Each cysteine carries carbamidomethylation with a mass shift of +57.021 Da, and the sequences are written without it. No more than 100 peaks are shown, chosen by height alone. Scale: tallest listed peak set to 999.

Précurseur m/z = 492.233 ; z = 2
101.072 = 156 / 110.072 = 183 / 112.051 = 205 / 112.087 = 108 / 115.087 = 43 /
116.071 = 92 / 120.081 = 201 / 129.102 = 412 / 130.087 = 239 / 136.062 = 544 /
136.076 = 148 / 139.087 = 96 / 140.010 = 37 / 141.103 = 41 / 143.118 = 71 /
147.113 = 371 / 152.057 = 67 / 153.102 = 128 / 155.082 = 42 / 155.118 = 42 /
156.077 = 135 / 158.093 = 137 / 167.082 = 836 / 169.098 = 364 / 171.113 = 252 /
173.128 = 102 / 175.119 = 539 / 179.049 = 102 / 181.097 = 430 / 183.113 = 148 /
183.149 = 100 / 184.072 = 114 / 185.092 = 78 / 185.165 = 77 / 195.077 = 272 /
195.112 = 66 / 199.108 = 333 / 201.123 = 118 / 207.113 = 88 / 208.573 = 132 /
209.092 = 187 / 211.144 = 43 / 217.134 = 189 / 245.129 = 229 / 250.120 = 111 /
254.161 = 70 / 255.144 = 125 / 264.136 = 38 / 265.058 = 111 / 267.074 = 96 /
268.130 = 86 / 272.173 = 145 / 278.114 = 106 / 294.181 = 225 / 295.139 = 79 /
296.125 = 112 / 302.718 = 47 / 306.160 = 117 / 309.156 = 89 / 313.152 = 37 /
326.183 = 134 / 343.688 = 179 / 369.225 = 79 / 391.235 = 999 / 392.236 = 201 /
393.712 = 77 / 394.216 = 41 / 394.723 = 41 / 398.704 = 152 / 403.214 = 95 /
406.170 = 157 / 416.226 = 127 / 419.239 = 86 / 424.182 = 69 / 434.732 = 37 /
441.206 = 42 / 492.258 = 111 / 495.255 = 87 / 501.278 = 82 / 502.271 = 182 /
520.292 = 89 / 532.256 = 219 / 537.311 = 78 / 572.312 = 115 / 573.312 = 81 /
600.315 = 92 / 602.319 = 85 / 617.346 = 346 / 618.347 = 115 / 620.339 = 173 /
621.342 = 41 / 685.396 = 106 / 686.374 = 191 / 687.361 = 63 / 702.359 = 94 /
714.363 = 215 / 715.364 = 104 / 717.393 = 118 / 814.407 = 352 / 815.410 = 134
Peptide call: VS(+79.97)PTQPFK
Estimated confidence: 0.99
Could also be: n/a
Mods: phosphorylation on S2 | Chemical formula: C42H67N10O15P | Theoretical neutral mass: 982.4525 Da | Explained intensity: 26% | Bond coverage: 5 of 7 | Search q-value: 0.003 | From protein: Glycerol-3-phosphate O-acyltransferase (NCU05985, Q7S211) | Position in protein: 667-674 | Measured neutral mass: 982.451 Da | Order not fixed by the main ion series: V1-S2, T4-Q5
Ions assigned: Imm-Q 101.07 | Imm-F 120.08 | y1-H2O 129.10 | y1-NH3 130.09 | y1 147.11 | b2-H3PO4 169.10 | b2 267.07 | y2 294.18 | y3 391.24 | y3 isotope 392.24 | y7-H3PO4^2 393.71 | y7-H3PO4^2 isotope 394.22 | b5-H3PO4 495.26 | y4-H2O 501.28 | y4-NH3 502.27 | y5 620.34 | y5 isotope 621.34 | y6 717.39

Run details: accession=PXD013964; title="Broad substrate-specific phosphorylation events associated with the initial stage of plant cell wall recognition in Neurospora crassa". The material is from Neurospora crassa. The proteins were cleaved with trypsin. Which instrument? Q Exactive.